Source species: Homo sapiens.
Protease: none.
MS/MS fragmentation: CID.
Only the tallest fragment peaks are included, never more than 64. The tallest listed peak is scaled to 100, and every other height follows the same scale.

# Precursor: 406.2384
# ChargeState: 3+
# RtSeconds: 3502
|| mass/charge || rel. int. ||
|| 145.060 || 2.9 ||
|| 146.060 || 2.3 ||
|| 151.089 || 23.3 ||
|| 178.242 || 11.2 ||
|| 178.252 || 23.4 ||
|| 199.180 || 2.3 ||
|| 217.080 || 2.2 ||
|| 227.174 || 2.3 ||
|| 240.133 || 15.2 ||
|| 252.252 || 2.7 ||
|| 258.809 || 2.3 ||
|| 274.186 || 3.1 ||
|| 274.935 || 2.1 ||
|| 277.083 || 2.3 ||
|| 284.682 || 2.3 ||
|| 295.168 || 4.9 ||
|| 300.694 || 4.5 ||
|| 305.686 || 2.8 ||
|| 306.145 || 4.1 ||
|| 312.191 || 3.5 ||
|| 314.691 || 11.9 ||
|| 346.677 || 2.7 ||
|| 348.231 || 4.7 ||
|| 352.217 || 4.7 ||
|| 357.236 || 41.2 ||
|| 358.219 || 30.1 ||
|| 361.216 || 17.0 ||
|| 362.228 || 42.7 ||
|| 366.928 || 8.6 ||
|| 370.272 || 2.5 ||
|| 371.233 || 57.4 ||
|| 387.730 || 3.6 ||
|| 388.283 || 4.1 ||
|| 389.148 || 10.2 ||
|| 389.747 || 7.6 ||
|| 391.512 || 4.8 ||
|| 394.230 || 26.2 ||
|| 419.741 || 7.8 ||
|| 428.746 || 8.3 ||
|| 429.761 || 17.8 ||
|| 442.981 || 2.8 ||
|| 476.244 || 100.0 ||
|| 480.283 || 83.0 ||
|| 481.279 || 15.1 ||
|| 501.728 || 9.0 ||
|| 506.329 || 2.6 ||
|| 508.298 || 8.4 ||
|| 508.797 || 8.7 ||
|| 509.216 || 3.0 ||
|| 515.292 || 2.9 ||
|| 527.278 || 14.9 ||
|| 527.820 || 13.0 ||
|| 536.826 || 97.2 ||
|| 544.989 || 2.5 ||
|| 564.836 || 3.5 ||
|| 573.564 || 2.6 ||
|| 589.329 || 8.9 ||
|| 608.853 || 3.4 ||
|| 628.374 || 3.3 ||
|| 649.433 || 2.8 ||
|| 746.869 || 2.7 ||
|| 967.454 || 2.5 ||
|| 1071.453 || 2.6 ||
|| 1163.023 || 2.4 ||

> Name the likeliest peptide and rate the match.
1) GSLTRLLDSVR [0.99]

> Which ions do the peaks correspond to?
274.186 [y2]; 361.216 [y3]; 476.244 [y4]; 589.329 [y5]; 295.168 [y5++]; 429.761 [y7++]; 480.283 [y8++]; 536.826 [y9++]; 358.219 [y9+++]; 145.060 [b2]; 515.292 [b5]; 628.374 [b6]; 314.691 [b6++]; 371.233 [b7++]; 428.746 [b8++]; 527.820 [y9-H2O++]; 240.133 [b3-H2O]; 305.686 [b6-H2O++]; 362.228 [b7-H2O++]; 419.741 [b8-H2O++]; 608.853 [precursor++]; 199.180 [LL-CO internal]; 227.174 [LL internal]